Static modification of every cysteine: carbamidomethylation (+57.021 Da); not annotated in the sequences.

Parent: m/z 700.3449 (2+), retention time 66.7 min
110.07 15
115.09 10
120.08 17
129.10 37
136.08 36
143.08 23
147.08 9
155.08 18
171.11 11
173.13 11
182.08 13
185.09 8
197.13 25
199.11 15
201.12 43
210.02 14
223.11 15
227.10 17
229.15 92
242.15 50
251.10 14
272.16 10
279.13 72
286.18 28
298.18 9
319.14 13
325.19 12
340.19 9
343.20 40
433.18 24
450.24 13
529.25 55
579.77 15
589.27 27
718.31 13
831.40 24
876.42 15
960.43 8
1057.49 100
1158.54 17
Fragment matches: [(182.08, "y1 +Y"), (319.14, "y2 +H"), (433.18, "y4 +GG"), (589.27, "y6 +GV"), (718.31, "y7 +E"), (831.40, "y8 +L"), (960.43, "y9 +E"), (1057.49, "y10 +P"), (529.25, "y10++"), (1158.54, "y11 +T"), (579.77, "y11++"), (143.08, "b2 +AA"), (242.15, "b3 +V"), (343.20, "b4 +T"), (325.19, "b4-H2O"), (115.09, "a2"), (171.11, "int(AV)"), (173.13, "int(VT-CO)"), (199.11, "int(TP)"), (201.12, "int(VT)"), (227.10, "int(PE)"), (272.16, "int(AVT)"), (298.18, "int(VTP)"), (340.19, "int(PEL)"), (110.07, "immonium H"), (136.08, "immonium Y")]
Putative IDs:
  AAVTPELEGVGGHY	99%
Modified residues: none
Calculated mass: 1398.6779 Da
Precursor mass error: -1.9 ppm
Explained intensity: 62%
Cleavages seen: 10 of 13
Protein: Polyprenol dehydrogenase (DHRSX, Q8N5I4)
Neutral mass: 1398.675 Da

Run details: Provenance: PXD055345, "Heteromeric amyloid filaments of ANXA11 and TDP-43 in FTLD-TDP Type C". The sample analysed here came from Homo sapiens. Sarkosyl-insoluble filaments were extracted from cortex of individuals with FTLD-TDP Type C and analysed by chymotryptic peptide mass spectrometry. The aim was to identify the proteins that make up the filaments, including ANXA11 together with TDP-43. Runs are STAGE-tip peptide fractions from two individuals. Recorded for this sample: material: prefrontal cortex, sarkosyl-insoluble filament extract; clinical group: FTLD-TDP type C; extract: sarkosyl-insoluble, chymotrypsin digest; fraction: 2. The peptides result from digestion with chymotrypsin. Spectra were acquired by HCD fragmentation; the instrument was Q Exactive Plus.